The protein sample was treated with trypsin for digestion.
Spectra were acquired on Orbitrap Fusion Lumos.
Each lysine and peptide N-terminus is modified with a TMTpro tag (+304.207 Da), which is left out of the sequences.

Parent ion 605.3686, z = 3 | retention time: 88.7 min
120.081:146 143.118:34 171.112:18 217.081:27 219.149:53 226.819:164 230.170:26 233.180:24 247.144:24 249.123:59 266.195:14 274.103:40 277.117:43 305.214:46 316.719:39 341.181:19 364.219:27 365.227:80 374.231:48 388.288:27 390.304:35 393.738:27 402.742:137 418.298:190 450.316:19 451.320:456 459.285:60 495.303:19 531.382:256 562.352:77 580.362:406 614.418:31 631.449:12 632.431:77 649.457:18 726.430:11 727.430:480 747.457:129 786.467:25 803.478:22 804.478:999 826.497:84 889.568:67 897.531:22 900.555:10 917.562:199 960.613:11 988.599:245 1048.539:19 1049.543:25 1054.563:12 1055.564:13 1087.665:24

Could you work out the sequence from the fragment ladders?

The precursor is at m/z 605.3686, its charge is 3+, and its neutral mass is 1813.084 Da.

y ions in order from the C-terminus, measured from water plus a proton (19.018):
y1 451.320: +432.302 = K(+304.21)
y2 580.362: +129.042 = E
y3 727.430: +147.068 = F
y4 826.497: +99.067 = V
y5 897.531: +71.034 = A
The gap from the last y ion to the whole peptide (MH+) is 916.56, which corresponds to a stretch of undetermined residues

b series (read from the N-terminus; start 1.007, a proton):
b1 418.298: +417.291 = L/I with the terminal +304.21
b2 531.382: +113.084 = L/I
b3 632.431: +101.049 = T
b4 747.457: +115.026 = D
b5 804.478: +57.021 = G
b6 917.562: +113.084 = L/I
b7 988.599: +71.037 = A
b8 1087.665: +99.066 = V
Gap from the last b ion to MH+ - H2O: 708.42 = a stretch of undetermined residues

The matched peptide is LITDGLAVFEK, calculated mass 1813.085 Da. Telling L from I takes more than these masses.

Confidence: confident
Identified fragments: 451.320 -> y1; 580.362 -> y2; 727.430 -> y3; 364.219 -> y3++; 826.497 -> y4; 897.531 -> y5; 418.298 -> b1; 531.382 -> b2; 632.431 -> b3; 747.457 -> b4; 804.478 -> b5; 917.562 -> b6; 988.599 -> b7; 1087.665 -> b8; 562.352 -> y2-H2O; 614.418 -> b3-H2O; 786.467 -> b5-H2O; 390.304 -> a1; 889.568 -> a6; 143.118 -> internal-GL-CO; 171.112 -> internal-GL; 217.081 -> internal-TD; 219.149 -> internal-VF-CO; 247.144 -> internal-VF; 249.123 -> internal-FE-CO; 274.103 -> internal-TDG; 277.117 -> internal-FE; 120.081 -> F immonium; 305.214 -> intact tag